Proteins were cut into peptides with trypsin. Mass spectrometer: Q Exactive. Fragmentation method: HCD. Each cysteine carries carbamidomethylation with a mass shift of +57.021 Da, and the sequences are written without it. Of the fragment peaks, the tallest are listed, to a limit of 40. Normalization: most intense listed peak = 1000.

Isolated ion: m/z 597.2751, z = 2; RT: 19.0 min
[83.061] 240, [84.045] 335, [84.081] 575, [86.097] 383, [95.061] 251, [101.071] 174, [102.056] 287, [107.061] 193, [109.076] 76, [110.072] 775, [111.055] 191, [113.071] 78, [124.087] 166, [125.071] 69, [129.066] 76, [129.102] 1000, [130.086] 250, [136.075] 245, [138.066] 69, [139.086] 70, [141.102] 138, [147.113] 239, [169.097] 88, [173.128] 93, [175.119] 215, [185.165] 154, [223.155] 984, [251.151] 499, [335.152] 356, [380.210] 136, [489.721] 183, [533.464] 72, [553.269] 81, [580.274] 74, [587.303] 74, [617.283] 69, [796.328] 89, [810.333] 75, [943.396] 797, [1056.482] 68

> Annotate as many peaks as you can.
m/z 86.097: Imm-L/I
m/z 110.072: Imm-H
m/z 175.119: y1
m/z 223.155: a2
m/z 251.151: b2
m/z 335.152: y2
m/z 380.210: b3-18
m/z 796.328: y7
m/z 943.396: y8
m/z 1056.482: y9

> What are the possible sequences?
HIFTASSDCR (secure, 99%)

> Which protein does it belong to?
Kinesin-like protein KIF21B (KIF21B, O75037, Homo sapiens), residues 1599 to 1608 (shared; other genes: 1).

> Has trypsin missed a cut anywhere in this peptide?
No missed sites.

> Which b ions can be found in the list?
b2.

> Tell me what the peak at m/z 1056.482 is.
m/z 1056.482 = y9; the last 9 residues (IFTASSDCR), charge 1+.